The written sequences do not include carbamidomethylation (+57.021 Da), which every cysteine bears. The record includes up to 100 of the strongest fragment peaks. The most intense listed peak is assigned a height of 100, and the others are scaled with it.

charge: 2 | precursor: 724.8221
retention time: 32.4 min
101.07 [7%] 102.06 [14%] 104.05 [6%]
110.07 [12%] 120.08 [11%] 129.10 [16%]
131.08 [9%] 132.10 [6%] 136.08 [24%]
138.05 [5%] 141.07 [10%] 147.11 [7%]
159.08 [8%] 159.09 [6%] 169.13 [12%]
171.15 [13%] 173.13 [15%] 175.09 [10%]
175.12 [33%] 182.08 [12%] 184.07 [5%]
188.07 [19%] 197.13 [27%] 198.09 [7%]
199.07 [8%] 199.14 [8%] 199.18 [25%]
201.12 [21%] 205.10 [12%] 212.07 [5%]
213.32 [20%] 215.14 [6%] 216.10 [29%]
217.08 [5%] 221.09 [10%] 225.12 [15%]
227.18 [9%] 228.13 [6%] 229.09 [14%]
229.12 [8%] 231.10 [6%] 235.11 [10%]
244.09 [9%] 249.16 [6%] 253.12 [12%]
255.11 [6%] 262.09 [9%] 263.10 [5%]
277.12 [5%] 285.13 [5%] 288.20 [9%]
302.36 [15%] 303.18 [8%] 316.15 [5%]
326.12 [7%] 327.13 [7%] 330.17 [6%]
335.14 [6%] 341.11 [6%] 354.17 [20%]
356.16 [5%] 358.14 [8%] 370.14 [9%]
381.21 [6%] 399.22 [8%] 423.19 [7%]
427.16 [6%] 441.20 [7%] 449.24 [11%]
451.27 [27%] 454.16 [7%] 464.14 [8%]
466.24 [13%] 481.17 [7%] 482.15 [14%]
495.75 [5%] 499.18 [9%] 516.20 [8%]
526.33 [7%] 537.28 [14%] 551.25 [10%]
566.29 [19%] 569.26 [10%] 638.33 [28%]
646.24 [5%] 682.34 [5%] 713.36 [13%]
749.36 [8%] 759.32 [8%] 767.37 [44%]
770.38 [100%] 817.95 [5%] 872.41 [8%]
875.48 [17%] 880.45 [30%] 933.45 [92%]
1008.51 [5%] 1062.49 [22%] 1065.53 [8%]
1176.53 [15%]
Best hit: GTNNEYGFDYLR
Confidence: 90%
Calculated monoisotopic mass: 1447.6368 Da | Error: -4.9 ppm | From protein: Protein translocase subunit SecA (secA, Q5ZVH7) | Residues: 177-188 | Taxon: Legionella pneumophila | Peptide ends: one end was not made by the enzyme | Order not fixed by the main ion series: G1-T2
Peaks accounted for: {"y1": 175.12, "y2": 288.20, "y3": 451.27, "y4": 566.29, "y5": 713.36, "y6": 770.38, "y7": 933.45, "y8": 1062.49, "y9": 1176.53, "b2": 159.08, "b5": 516.20, "b2-H2O": 141.07, "b3-H2O": 255.11, "b4-NH3": 370.14, "b5-NH3": 499.18, "a2": 131.08, "internal NNE": 358.14, "immonium E": 102.06, "immonium F": 120.08, "immonium Y": 136.08}

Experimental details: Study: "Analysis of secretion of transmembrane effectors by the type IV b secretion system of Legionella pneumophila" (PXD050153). Organism(s): Legionella pneumophila. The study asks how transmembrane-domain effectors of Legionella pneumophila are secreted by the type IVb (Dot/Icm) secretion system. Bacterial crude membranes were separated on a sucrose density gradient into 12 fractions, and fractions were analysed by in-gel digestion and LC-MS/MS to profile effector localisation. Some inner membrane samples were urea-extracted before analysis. The enzyme used for digestion was trypsin. The instrument in this experiment was Q Exactive; ions were fragmented by HCD.